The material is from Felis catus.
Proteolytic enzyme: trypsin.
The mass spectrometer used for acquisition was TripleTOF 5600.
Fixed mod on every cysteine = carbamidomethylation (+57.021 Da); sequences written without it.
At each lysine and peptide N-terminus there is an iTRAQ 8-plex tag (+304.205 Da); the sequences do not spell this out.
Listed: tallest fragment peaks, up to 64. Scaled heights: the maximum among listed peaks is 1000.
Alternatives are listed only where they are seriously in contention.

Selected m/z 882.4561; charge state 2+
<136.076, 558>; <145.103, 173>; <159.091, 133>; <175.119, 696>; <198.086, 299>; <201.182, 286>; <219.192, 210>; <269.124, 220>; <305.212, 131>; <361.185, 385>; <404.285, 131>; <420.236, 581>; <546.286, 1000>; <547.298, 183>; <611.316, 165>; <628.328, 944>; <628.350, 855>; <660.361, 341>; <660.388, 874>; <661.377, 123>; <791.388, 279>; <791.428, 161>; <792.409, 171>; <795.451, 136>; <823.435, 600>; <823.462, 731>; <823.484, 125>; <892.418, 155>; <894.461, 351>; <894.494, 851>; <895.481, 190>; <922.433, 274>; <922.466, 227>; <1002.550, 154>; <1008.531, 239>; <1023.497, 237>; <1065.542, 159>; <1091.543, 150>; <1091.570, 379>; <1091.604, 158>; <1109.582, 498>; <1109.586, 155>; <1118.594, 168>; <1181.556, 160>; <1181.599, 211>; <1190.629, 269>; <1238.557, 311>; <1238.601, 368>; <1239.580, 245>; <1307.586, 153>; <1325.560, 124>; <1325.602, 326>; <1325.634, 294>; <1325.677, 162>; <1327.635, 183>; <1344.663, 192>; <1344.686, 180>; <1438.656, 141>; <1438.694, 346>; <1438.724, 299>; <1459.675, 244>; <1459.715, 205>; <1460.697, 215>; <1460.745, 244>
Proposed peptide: DVEDEILWVGER
Probability: 99%
Close rivals: none
Molecular formula: C71[13C]7H122N19[15N]O26
Monoisotopic mass: 1762.9044 Da
Share of listed intensity explained: 19%
Cleavages seen: 6 of 11
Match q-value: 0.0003
Taxon: Felis catus
Precursor neutral mass: 1762.898 Da
Peak annotations:
m/z 159.091: immonium W
m/z 175.119: y1
m/z 305.212: tag ion
m/z 361.185: y3
m/z 420.236: b1
m/z 628.328: y5-H2O
m/z 892.418: b5
m/z 1118.594: b7
m/z 1327.635: y11-NH3
m/z 1344.686: y11
m/z 1460.745: b10